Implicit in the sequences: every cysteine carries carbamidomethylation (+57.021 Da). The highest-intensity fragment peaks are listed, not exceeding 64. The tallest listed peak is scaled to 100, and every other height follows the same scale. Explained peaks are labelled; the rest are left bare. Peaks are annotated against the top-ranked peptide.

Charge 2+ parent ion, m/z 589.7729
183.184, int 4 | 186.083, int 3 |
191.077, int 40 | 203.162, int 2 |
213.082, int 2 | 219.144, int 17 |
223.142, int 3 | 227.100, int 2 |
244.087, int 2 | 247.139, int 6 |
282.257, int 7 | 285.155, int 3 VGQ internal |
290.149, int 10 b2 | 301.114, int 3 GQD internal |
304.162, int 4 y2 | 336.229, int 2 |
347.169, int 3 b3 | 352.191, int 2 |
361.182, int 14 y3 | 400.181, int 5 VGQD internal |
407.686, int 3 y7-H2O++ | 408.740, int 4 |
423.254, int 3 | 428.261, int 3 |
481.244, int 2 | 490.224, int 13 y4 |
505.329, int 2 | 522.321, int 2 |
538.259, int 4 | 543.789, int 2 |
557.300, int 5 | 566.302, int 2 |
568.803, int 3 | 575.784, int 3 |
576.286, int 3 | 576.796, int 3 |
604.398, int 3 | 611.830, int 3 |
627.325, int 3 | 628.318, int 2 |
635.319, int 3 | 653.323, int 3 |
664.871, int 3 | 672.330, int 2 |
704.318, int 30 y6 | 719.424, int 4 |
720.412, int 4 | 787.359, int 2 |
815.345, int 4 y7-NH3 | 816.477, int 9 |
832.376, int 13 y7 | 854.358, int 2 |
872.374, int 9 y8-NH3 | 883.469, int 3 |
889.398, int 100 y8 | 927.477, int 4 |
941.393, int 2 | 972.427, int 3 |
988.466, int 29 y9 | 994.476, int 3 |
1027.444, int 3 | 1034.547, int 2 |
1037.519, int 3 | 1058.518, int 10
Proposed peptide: [Carbamyl]-FVGQDVEGER (99%)
Elemental formula: C49H75N15O19
Calculated monoisotopic mass: 1177.5364 Da
Precursor mass error: -4.3 ppm
Protein match: CTP synthase 1 (CTPS1, P17812)
Protein's organism: Homo sapiens

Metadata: Sample organism: Homo sapiens. enzyme=trypsin. Fragmentation used: HCD.